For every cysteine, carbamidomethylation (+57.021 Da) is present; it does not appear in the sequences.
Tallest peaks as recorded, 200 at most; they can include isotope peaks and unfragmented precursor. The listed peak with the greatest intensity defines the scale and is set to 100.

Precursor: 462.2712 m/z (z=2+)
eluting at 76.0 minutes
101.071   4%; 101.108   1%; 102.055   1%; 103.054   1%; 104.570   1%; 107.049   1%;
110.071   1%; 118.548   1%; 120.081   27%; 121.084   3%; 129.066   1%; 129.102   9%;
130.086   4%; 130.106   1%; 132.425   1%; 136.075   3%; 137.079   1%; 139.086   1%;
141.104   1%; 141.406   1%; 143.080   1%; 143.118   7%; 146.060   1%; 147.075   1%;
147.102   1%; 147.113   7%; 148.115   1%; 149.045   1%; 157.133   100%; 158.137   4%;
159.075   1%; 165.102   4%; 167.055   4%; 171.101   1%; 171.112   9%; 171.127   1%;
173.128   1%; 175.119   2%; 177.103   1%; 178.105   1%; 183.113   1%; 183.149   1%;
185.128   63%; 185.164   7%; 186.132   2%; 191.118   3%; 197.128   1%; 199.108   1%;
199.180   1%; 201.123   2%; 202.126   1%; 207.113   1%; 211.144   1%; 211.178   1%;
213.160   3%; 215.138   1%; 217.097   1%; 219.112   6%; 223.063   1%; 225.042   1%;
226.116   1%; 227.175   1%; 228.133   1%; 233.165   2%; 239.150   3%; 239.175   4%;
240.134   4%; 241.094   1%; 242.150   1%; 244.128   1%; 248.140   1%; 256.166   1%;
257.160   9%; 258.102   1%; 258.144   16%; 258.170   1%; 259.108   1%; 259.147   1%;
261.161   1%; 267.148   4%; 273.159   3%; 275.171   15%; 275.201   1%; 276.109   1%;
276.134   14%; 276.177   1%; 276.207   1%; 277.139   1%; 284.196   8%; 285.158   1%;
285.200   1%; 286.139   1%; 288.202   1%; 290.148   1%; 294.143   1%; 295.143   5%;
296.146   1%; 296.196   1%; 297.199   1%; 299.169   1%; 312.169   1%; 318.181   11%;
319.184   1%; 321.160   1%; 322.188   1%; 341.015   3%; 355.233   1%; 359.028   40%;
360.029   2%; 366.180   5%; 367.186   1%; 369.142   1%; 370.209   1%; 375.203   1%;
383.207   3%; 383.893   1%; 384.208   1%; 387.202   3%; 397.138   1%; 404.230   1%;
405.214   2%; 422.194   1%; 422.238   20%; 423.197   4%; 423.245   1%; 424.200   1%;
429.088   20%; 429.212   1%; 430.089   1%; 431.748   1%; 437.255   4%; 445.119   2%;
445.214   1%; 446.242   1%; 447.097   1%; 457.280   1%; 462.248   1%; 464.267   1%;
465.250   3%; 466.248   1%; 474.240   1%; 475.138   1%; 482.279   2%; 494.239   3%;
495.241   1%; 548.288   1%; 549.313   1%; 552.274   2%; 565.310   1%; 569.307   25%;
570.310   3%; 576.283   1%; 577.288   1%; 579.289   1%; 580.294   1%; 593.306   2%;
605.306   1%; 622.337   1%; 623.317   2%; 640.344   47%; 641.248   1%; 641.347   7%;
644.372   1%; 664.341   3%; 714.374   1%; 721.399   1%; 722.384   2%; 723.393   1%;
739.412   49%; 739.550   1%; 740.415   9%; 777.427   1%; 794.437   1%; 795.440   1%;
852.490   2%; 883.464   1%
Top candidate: ALVAFFQK, probability 0.99
Modified residues: none
Formula: C46H70N10O10
Calculated mass: 922.5276 Da
Explained intensity: 75%
Bonds covered: 7 of 7
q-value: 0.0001
Residues whose order the peaks leave open: none
Explained peaks:
mz,ion
101.071,immonium Q
101.108,immonium K
120.081,immonium F
121.084,immonium F M+1
129.102,y1-H2O
130.086,y1-NH3
130.106,y1-H2O M+1
143.118,int. VA-CO
147.113,y1
148.115,y1 M+1
157.133,a2
158.137,a2 M+1
171.112,int. VA
185.128,b2
185.164,int. LV-CO
186.132,b2 M+1
191.118,int. AF-CO
213.160,int. LV
219.112,int. AF
248.140,int. FQ-CO
257.160,y2-H2O
258.144,y2-NH3
259.147,y2-NH3 M+1
267.148,int. FF-CO
275.171,y2
276.134,int. FQ
277.139,int. FQ M+1
284.196,b3
285.158,y4 2+
285.200,b3 M+1
295.143,int. FF
296.146,int. FF M+1
318.181,int. VAF
319.184,int. VAF M+1
355.233,b4
366.180,int. AFF
367.186,int. AFF M+1
370.209,y6 2+
404.230,y3-H2O
405.214,y3-NH3
422.238,y3
423.245,y3 M+1
465.250,int. VAFF
494.239,int. AFFQ
495.241,int. AFFQ M+1
552.274,y4-NH3
569.307,y4
570.310,y4 M+1
623.317,y5-NH3
640.344,y5
641.347,y5 M+1
722.384,y6-NH3
723.393,y6-NH3 M+1
739.412,y6
740.415,y6 M+1
777.427,b7
852.490,y7

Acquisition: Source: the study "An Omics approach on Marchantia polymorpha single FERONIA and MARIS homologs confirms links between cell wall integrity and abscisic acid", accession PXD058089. This one is from Marchantia polymorpha. Sample details: run type: fraction series; material: thallus with rhizoids; pooled conditions: Tak-1, Tak-2, Mpfer-1, Mpmri-1; extract: strong cation exchange fractionation; fraction: SCX fraction 8. Peptides were produced with trypsin as the protease. These are HCD spectra acquired on Q Exactive Plus.